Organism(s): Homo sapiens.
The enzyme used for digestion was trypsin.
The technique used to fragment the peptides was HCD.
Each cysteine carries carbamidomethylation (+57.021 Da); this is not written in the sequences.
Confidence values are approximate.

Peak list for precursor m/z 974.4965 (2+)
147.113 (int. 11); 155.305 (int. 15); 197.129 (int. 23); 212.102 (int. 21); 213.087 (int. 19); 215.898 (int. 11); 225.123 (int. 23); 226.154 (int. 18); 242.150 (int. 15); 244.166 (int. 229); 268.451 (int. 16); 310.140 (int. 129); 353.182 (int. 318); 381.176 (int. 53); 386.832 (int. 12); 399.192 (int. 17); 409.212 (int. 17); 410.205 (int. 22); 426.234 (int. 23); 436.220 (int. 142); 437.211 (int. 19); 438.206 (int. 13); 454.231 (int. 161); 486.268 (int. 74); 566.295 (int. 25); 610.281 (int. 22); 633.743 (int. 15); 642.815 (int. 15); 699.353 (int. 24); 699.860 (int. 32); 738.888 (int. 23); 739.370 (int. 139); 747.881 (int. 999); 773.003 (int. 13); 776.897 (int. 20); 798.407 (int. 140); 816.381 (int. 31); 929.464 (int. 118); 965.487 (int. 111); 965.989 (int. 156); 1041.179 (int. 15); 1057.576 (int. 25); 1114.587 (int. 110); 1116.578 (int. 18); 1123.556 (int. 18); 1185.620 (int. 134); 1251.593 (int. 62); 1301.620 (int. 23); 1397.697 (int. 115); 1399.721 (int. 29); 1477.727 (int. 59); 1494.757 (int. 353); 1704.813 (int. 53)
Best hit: (-17.03)-QIQTPPDAGKLNSENQPK
Estimated probability: 99%
PTMs: cyclisation to pyroglutamate on the N-terminus | Formula: C83H134N24O30 | Calculated monoisotopic mass: 1946.9698 Da | Bonds covered: 12 of 17 | Neutral mass: 1946.978 Da
Peak assignments: 747.881 y14++; 1494.757 y14; 353.182 b3; 244.166 y2; 454.231 b4; 965.989 p-NH3++; 436.220 b4-H2O; 798.407 y15++; 739.370 y14-NH3++; 1185.620 y11; 310.140 internal PPD; 929.464 y8; 1397.697 y13; 965.487 p-H2O++; 1114.587 y10; 486.268 y4; 1477.727 y14-NH3; 381.176 internal PPDA; 1704.813 b16; 699.860 y13++ 13C; 816.381 y7; 1057.576 y9; 566.295 internal PPDAGK; 699.353 y13++; 225.123 b2; 738.888 y14-H2O++; 426.234 a4; 197.129 a2; 213.087 internal PD; 226.154 y2-H2O; 242.150 internal IQ; 147.113 y1